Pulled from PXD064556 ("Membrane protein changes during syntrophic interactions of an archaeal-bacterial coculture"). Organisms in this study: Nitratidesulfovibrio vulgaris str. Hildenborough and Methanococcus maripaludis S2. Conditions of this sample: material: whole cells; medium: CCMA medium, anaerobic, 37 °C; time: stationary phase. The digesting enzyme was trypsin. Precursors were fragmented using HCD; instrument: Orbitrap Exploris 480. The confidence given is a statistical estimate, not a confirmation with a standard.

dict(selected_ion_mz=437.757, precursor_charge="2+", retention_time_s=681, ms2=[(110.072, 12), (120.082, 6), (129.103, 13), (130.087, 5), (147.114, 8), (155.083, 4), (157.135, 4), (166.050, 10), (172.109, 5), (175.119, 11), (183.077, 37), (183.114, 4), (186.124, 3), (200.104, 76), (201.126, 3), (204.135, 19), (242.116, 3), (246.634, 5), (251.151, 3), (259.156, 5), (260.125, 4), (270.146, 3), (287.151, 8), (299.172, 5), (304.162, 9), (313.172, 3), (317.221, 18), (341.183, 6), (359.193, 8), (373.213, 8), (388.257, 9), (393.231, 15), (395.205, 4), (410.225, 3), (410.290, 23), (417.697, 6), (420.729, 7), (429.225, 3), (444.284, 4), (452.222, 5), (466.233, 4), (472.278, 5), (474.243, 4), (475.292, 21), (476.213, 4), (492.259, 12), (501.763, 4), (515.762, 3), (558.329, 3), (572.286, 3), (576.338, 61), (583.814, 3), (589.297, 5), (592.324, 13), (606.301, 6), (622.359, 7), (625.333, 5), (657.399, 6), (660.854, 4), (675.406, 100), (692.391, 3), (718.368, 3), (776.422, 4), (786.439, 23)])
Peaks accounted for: y1 +K 147.114, y2 +G 204.135, y3 +L 317.221, y4 +A 388.257, y5 +S 475.292, y6 +T 576.338, y7 +V 675.406, b2 +AQ 200.104, b3 +V 299.172, y1-H2O 129.103, y1-NH3 130.087, y2-H2O 186.124, y6-H2O 558.329, y7-H2O 657.399, y8-NH3 786.439, y8-H2O++ 393.231, b2-NH3 183.077, a2 172.109, internal VT-H2O 183.114, internal VT 201.126, internal TSA-H2O 242.116, internal TSA 260.125, internal VTSA 359.193, internal TSAL 373.213
Leading candidate: AQVTSALGK
Reliability: confident, 99%
Chemical formula: C37H67N11O13; Matched intensity: 66%; Backbone bonds with an ion: 7 of 8; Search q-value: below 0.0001; From protein: L-lactate permease (DVU_2683, Q728C1); Measured neutral mass: 873.499 Da; Stretches of unproven order: A1-Q2